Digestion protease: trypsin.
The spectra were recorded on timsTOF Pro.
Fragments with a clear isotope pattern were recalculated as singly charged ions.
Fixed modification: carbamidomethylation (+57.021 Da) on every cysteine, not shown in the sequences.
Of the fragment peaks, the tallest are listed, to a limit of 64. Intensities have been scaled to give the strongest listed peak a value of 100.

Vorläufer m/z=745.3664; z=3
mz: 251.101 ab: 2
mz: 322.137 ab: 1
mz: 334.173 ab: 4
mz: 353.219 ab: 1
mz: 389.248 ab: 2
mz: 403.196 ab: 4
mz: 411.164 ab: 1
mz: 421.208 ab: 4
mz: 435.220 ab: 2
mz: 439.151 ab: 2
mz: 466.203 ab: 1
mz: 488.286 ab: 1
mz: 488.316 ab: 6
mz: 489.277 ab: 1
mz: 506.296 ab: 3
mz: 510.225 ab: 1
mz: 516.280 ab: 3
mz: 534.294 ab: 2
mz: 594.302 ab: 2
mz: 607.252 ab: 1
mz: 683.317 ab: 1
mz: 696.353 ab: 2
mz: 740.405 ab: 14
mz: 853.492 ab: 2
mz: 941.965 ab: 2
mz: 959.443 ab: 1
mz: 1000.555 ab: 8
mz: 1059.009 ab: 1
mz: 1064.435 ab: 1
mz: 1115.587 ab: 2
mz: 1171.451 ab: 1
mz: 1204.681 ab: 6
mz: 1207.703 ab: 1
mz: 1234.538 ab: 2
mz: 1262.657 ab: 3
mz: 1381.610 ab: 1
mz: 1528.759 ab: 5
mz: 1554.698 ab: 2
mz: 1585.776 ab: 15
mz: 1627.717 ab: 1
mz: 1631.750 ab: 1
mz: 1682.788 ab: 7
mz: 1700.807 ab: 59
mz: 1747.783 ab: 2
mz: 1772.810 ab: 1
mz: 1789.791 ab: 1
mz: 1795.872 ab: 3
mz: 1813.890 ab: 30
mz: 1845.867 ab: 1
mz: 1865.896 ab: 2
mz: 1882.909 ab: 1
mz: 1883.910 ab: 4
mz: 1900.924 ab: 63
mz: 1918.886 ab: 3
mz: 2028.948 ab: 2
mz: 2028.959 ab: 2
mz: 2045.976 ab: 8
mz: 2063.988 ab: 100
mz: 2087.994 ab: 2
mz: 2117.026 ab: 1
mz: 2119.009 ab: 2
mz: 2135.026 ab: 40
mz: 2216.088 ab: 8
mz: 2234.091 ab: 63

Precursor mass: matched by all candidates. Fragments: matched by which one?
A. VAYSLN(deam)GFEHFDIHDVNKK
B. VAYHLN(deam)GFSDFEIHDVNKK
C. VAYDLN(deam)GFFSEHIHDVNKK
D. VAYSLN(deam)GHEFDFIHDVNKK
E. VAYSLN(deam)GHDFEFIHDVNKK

D fits best. The counts of b and y ions that match are 19 for A, 12 for B, 12 for C, 23 for D and 21 for E.

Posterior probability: 99%
Peak labels: internal YS = 251.101, b3 = 334.173, y3 = 389.248, b4-H2O = 403.196, b4 = 421.208, internal HDVN = 466.203, y4 = 488.316, a5 = 506.296, b5-H2O = 516.280, b5 = 534.294, y11++ = 696.353, y6 = 740.405, y7 = 853.492, y16-H2O++ = 941.965, y8 = 1000.555, y18-H2O++ = 1059.009, y9 = 1115.587, b11 = 1234.538, y10 = 1262.657, b12 = 1381.610, y12 = 1528.759, y13 = 1585.776, b14 = 1631.750, y14-H2O = 1682.788, y14 = 1700.807, y15-H2O = 1795.872, y15 = 1813.890, b16 = 1845.867, y16-H2O = 1882.909, y16-NH3 = 1883.910, y16 = 1900.924, y17-H2O = 2045.976, y17 = 2063.988, b18 = 2087.994, y18-H2O = 2117.026, y18 = 2135.026, parent = 2234.091